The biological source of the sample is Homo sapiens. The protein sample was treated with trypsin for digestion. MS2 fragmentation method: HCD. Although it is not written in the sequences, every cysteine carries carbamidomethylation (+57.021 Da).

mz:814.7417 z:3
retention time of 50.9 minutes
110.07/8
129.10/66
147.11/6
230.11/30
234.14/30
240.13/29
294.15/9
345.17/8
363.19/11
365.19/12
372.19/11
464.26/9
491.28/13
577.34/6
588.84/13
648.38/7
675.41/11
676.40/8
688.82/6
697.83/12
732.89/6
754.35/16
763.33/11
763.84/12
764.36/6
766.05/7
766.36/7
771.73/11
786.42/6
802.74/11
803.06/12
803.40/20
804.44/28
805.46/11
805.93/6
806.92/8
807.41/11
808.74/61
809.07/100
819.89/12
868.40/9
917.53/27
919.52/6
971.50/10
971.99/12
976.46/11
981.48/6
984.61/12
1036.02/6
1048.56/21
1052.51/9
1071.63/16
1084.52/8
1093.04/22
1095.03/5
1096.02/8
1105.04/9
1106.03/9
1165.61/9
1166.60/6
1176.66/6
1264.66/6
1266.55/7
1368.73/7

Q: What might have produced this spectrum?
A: EKNESNKSSFDKMIEAIKESK (99%)

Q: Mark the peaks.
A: 129.10 [y1-H2O], 147.11 [y1], 234.14 [y2], 240.13 [b2-H2O], 345.17 [y3-H2O], 363.19 [y3], 372.19 [b3], 491.28 [y4], 588.84 [y10 2+], 675.41 [y6], 688.82 [b12-H2O 2+], 697.83 [b12 2+], 754.35 [b13-H2O 2+], 771.73 [y20 3+], 786.42 [y7-H2O], 804.44 [y7], 806.92 [y14 2+], 808.74 [p-H2O 3+], 809.07 [p-NH3 3+], 819.89 [b14 2+], 917.53 [y8], 971.50 [y17 2+], 976.46 [b17 2+], 1036.02 [y18 2+], 1048.56 [y9], 1084.52 [y19-NH3 2+], 1093.04 [y19 2+], 1096.02 [b19-H2O 2+], 1105.04 [b19 2+], 1176.66 [y10], 1266.55 [b11]